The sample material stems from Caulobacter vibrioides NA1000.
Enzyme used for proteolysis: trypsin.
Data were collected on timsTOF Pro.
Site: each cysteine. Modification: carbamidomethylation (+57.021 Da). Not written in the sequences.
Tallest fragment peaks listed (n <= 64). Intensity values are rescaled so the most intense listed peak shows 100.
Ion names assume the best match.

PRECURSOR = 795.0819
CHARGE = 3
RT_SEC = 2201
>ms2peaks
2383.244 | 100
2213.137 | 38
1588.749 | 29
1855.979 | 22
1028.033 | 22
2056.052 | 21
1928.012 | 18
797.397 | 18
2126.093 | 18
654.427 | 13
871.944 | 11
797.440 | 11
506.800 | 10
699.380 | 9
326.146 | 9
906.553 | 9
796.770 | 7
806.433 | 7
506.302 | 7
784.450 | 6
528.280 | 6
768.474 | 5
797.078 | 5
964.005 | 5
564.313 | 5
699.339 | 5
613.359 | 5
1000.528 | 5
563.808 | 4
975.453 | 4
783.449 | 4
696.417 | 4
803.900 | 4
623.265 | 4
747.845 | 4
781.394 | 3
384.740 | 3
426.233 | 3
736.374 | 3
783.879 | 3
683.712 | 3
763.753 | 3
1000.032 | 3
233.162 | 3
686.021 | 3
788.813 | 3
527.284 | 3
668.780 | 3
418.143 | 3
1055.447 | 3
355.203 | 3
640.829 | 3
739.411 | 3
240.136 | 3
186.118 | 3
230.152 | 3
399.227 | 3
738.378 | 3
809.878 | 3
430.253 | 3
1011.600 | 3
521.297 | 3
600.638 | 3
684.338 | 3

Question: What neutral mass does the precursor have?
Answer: Evaluating 3 × (m/z − 1.00728) gives 2382.224 Da.

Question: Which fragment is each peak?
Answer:
654.427,y6
768.474,y7 +N
384.740,y7^2
1011.600,y9 +DK
506.302,y9^2
563.808,y10^2 +N[Deamidated]
699.380,y12^2 +RD
806.433,y14^2 +VD
871.944,y15^2 +M
1855.979,y16 +L
964.005,y17^2 +A
1028.033,y19^2 +GA
2126.093,y20 +A
2213.137,y21 +S
528.280,b7
240.136,b3-H2O
230.152,a3
2383.244,parent
564.313,y10^2 M+1

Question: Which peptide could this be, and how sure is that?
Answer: GISAGAALMVDRDN[Deamidated]DKNPVVALR, 0.98

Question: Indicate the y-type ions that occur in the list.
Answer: y6, y7, y9, y10, y12, y14, y15, y16, y17, y19, y20 and y21.

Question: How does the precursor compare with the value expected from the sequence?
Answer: Calc. m/z 795.0848, error -3.6 ppm.